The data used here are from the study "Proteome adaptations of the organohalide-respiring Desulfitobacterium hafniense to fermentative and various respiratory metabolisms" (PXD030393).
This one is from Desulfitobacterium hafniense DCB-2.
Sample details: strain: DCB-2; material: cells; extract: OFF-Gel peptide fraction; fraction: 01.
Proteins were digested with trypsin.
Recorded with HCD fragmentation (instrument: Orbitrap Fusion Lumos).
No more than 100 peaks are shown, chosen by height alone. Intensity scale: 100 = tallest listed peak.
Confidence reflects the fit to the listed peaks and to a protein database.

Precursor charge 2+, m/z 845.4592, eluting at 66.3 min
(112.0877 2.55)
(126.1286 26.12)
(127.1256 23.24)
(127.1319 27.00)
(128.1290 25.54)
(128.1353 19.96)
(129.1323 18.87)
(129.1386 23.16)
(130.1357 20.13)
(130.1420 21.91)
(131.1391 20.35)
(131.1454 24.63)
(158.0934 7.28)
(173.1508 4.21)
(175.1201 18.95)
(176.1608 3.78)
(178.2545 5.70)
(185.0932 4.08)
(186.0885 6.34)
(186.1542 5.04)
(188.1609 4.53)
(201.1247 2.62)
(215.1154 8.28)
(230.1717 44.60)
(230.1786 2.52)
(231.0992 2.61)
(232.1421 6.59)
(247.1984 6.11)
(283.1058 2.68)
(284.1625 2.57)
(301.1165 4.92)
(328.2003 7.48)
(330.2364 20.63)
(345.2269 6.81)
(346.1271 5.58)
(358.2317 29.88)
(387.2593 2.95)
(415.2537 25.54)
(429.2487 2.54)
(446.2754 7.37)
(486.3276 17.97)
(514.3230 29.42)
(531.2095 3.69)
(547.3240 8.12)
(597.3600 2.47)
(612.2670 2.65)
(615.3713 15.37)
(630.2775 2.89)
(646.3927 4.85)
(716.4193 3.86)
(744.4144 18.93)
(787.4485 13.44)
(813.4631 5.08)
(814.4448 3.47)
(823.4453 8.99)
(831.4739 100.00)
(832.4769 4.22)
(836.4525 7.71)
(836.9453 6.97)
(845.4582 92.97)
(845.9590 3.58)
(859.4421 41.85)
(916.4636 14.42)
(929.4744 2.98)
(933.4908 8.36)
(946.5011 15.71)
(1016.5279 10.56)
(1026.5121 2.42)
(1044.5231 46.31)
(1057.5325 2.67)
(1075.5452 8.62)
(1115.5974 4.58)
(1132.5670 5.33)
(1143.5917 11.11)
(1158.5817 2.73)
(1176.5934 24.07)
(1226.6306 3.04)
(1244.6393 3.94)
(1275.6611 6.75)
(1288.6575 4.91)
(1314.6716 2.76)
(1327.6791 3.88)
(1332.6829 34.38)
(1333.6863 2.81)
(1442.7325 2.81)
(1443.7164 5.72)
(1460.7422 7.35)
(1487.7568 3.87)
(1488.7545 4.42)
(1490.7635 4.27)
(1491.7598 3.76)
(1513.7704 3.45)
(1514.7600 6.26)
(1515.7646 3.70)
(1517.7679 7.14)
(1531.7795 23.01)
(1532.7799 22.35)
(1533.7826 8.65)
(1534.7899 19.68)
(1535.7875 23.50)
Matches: {"[TMT6plex]-QGVTEDGQVTTLGR": "99%"}
Modifications: a TMT 6/10/11-plex tag on the N-terminus; Molecular formula: C67[13C]4H121N20[15N]O26; Intensity explained: 81%; Cleavages seen: 13 of 13; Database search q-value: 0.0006; Organism: Desulfitobacterium hafniense; Stretches of unproven order: none
Marked peaks: 175.1201 [y1]; 232.1421 [y2]; 345.2269 [y3]; 446.2754 [y4]; 547.3240 [y5]; 646.3927 [y6]; 831.4739 [y8]; 946.5011 [y9]; 1075.5452 [y10]; 1176.5934 [y11]; 1275.6611 [y12]; 1332.6829 [y13]; 358.2317 [b1]; 415.2537 [b2]; 514.3230 [b3]; 615.3713 [b4]; 744.4144 [b5]; 859.4421 [b6]; 916.4636 [b7]; 1044.5231 [b8]; 1143.5917 [b9]; 1244.6393 [b10]; 158.0934 [y1-NH3]; 215.1154 [y2-NH3]; 328.2003 [y3-NH3]; 429.2487 [y4-NH3]; 813.4631 [y8-H2O]; 814.4448 [y8-NH3]; 929.4744 [y9-NH3]; 1057.5325 [y10-H2O]; 1158.5817 [y11-H2O]; 1314.6716 [y13-H2O]; 597.3600 [b4-H2O]; 1026.5121 [b8-H2O]; 1226.6306 [b10-H2O]; 1327.6791 [b11-H2O]; 330.2364 [a1]; 387.2593 [a2]; 486.3276 [a3]; 716.4193 [a5]; 1016.5279 [a8]; 1115.5974 [a9]; 836.4525 [precursor-H2O^2+]; 845.4582 [precursor^2+]; 186.0885 [int(GQ)]; 201.1247 [int(VT)]; 231.0992 [int(TE)]; 301.1165 [int(DGQ)]; 346.1271 [int(TED)]; 112.0877 [immonium R-NH3]; 230.1717 [whole tag]; 126.1286 [reporter]; 127.1256 [reporter]; 127.1319 [reporter]; 128.1290 [reporter]; 128.1353 [reporter]; 129.1323 [reporter]; 129.1386 [reporter]; 130.1357 [reporter]; 130.1420 [reporter]; 131.1391 [reporter]; 131.1454 [reporter]; 832.4769 [y8 iso1]; 845.9590 [precursor^2+ iso1]; 1333.6863 [y13 iso1]